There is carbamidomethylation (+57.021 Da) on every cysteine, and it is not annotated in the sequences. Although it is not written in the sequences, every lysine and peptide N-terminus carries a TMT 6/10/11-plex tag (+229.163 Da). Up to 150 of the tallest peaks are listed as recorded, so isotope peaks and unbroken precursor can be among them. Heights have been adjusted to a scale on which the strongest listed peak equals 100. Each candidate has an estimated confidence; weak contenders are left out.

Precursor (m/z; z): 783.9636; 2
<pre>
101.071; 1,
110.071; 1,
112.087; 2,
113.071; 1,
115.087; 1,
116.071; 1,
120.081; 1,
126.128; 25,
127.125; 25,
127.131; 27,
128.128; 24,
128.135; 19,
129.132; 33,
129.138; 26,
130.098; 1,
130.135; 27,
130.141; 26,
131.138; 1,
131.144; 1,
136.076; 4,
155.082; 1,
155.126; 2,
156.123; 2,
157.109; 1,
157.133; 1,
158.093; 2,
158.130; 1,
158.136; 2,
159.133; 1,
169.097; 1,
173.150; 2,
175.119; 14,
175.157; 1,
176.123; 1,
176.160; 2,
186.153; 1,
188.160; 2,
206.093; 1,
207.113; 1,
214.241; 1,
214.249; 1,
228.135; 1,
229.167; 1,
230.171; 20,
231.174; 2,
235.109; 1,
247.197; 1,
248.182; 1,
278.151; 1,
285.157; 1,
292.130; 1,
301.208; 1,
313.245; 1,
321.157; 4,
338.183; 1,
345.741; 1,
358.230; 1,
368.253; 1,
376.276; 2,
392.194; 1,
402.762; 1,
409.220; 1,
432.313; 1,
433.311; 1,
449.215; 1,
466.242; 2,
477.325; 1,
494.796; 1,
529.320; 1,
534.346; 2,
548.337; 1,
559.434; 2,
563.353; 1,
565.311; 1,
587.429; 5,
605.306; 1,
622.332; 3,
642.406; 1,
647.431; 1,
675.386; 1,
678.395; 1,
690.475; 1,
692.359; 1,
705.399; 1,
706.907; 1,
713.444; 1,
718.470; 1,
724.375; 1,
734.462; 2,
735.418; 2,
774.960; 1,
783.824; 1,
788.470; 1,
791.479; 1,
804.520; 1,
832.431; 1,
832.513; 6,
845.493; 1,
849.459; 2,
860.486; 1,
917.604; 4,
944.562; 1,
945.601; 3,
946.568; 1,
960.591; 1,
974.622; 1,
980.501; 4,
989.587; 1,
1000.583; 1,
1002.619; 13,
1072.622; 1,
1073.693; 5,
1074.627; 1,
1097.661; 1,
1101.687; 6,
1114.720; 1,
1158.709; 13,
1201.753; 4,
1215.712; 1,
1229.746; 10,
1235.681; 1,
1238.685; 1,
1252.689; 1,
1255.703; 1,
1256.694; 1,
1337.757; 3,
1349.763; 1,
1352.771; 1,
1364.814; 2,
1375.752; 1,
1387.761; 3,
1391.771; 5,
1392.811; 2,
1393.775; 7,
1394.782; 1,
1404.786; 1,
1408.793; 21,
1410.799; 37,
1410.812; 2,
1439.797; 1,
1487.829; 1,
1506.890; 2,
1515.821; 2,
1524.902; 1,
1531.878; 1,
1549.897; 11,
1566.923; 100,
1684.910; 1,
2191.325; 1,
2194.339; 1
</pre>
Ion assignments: imm(R-NH3) 112.09; tag reporter 126.13; tag reporter 127.13; tag reporter 127.13; tag reporter 128.13; tag reporter 128.14; tag reporter 129.13; tag reporter 129.14; tag reporter 130.14; tag reporter 130.14; tag reporter 131.14; tag reporter 131.14; imm(Y) 136.08; y1-H2O 157.11; y1-NH3 158.09; y1 175.12; y1 iso1 176.12; internal-VGA 228.14; whole tag 230.17; whole tag iso1 231.17; internal-NLG 285.16; internal-GAY 292.13; y2-NH3 321.16; y2 338.18; y3-NH3 392.19; y3 409.22; y4-NH3 449.22; y4 466.24; a1 559.43; y5 565.31; b1 587.43; y6-NH3 605.31; y6 622.33; a2 690.48; b2 718.47; y7 735.42; precursor-H2O++ 774.96; a3 804.52; y8-NH3 832.43; b3 832.51; y8 849.46; a4 917.60; b4 945.60; a5 974.62; y9 980.50; b5 1002.62; a6 1073.69; b6 1101.69; b7 1158.71; a8 1201.75; b8 1229.75; a9 1364.81; b9 1392.81; precursor 1566.92
Rank 1: KMNLGVGAYR
Chance of being right: 99%
Other possibilities: none close
PTMs: only the fixed ones
Monoisotopic mass: 1565.9118 Da
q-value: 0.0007
Source protein: Aspartate aminotransferase, mitochondrial (GOT2, P00505)
Taxon: Homo sapiens
Observed mass: 1565.913 Da
Order not fixed by the main ion series: none

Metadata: This sample is of Homo sapiens origin. Conditions of this sample: strain: iPSC line with NKX2-1 GFP and SFTPC tdTomato reporters; material: iPSC-derived alveolar epithelial type 2 cells; genotype: doxycycline-inducible KRAS G12D in AAVS1; extract: whole proteome; tmt mix: doxycycline vs vehicle. Proteolysis: trypsin. Instrument of acquisition: Q Exactive HF-X. Where isotope peaks gave a fragment's charge, it was converted to its singly charged m/z.